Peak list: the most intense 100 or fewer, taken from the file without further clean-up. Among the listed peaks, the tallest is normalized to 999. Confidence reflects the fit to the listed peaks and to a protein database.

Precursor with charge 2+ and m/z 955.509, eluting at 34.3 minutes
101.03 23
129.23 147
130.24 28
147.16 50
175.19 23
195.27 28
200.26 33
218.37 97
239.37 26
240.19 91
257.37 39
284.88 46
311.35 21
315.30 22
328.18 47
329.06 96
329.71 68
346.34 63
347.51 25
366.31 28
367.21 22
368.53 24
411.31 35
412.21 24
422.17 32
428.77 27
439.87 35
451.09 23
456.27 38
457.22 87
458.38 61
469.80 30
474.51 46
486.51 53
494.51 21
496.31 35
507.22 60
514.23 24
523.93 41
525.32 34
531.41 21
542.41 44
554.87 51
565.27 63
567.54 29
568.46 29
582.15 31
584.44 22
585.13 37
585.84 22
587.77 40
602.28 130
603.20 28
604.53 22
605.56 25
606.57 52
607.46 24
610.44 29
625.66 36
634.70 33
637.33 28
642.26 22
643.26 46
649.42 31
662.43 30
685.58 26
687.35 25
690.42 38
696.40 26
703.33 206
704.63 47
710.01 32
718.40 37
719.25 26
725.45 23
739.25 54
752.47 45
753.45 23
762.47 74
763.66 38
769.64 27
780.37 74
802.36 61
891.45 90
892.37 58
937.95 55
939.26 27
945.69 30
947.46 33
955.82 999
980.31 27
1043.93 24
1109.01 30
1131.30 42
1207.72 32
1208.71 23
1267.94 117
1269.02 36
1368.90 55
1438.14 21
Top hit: EKGNLTHSLQVTQQQAK
Posterior probability: 99%
Formula: C80H136N26O28; Monoisotopic mass: 1909.0017 Da; Share of listed intensity explained: 35%; Cleavages seen: 12 of 16; Taxon: Mus musculus; Neutral mass: 1909.003 Da
Interpreted peaks: 703.33 = y6, 129.23 = y1-H2O, 602.28 = y5, 1267.94 = y11, 218.37 = y2, 240.19 = b2-H2O, 891.45 = y16++, 762.47 = b7-H2O, 780.37 = b7, 346.34 = y3, 802.36 = y7, 1368.90 = y12, 147.16 = y1, 328.18 = y3-H2O, 474.51 = y4, 643.26 = b6, 752.47 = a7, 542.41 = b5, 456.27 = y4-H2O, 763.66 = b7-H2O 13C, 1269.02 = y11 13C, 411.31 = b4-H2O, 525.32 = b5-NH3, 200.26 = y2-H2O, 1207.72 = b11, 603.20 = y5 13C, 1208.71 = b11 13C, 315.30 = b3, 584.44 = y5-H2O

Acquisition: The sample material stems from Mus musculus. Sample details: material: retina; genotype: RhoP23H/WT heterozygous; health: retinitis pigmentosa model (autosomal dominant). Digestion of the proteins employed trypsin. MS2 spectra: HCD, acquired on Orbitrap Fusion Lumos. Fragments were measured at unit resolution, so match them within 0.5 m/z.